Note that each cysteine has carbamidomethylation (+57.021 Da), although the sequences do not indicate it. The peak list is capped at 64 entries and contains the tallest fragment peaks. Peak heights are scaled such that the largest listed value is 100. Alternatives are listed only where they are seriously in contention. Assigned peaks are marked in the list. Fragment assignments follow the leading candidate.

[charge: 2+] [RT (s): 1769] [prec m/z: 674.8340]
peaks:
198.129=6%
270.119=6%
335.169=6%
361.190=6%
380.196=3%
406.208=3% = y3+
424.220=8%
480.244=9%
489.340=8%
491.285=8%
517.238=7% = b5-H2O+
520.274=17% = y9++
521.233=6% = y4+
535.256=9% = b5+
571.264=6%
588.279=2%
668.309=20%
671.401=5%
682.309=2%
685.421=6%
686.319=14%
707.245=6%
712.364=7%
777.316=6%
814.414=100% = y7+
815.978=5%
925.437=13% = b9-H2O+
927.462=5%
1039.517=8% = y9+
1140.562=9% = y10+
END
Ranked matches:
1. [-17.0265]-QPTPQPPVDCVK (prob. 90%)
Modified residues: cyclisation to pyroglutamate on the N-terminus; Calculated monoisotopic mass: 1347.6493 Da; Mass error: +3.1 ppm; Bonds covered: 5 of 11; Residues the ladder does not order: Q1-P2, P4-Q5, P6-V8, C10-K12

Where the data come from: The peptides come from proteins digested with trypsin. Source instrument: Q Exactive.